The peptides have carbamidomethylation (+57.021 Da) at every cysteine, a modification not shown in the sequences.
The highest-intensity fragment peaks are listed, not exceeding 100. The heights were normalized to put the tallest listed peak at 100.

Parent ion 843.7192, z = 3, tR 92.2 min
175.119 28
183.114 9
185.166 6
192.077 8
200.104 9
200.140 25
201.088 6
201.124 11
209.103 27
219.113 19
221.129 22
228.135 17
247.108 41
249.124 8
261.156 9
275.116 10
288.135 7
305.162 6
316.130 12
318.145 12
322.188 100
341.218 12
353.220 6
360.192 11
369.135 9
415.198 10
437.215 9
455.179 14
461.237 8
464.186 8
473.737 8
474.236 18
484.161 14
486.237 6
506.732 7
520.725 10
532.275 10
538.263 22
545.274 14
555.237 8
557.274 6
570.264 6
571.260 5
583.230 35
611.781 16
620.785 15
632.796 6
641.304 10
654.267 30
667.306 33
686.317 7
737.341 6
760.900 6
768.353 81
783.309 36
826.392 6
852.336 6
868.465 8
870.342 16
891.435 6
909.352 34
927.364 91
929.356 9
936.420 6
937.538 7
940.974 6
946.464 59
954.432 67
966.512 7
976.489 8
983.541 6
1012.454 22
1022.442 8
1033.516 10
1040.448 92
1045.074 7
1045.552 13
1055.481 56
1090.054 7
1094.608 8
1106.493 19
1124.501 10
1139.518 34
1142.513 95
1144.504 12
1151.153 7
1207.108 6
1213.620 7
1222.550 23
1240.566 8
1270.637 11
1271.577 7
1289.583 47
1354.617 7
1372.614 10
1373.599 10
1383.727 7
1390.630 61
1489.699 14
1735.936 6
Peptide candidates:
- AHCDVAESGLVTFSTWTETDFR | near certain
Modifications: only the fixed ones; Elemental formula: C110H161N29O38S; Precursor mass error: +3.1 ppm; Explained intensity: 70%; Cleavages seen: 20 of 21; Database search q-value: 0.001; Cleavage: one end was not made by the enzyme
Assigned peaks: y1 = 175.119, y2 = 322.188, y3 = 437.215, y3^2+ = 219.113, y4 = 538.263, y5 = 667.306, y6 = 768.353, y7 = 954.432, y8 = 1055.481, y9 = 1142.513, y10 = 1289.583, y11 = 1390.630, y12 = 1489.699, b2 = 209.103, b3 = 369.135, b4 = 484.161, b5 = 583.230, b6 = 654.267, b7 = 783.309, b8 = 870.342, b9 = 927.364, b9^2+ = 464.186, b10 = 1040.448, b10^2+ = 520.725, b11 = 1139.518, b11^2+ = 570.264, b12 = 1240.566, b12^2+ = 620.785, y2-NH3 = 305.162, y7-H2O = 936.420, y9-H2O = 1124.501, y10-H2O = 1271.577, y11-H2O = 1372.614, y11-NH3 = 1373.599, b8-H2O = 852.336, b9-H2O = 909.352, b9-H2O^2+ = 455.179, b10-H2O = 1022.442, b12-H2O = 1222.550, b12-H2O^2+ = 611.781, a5 = 555.237, a10 = 1012.454, internal VT-H2O = 183.114, internal AE = 201.088, internal VT = 201.124, internal TF-CO = 221.129, internal TF = 249.124, internal TW = 288.135

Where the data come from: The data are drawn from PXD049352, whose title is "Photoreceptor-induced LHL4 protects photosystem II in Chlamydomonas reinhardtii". Source organism: Chlamydomonas reinhardtii. Digestion: trypsin. Instrument = Orbitrap Exploris 480.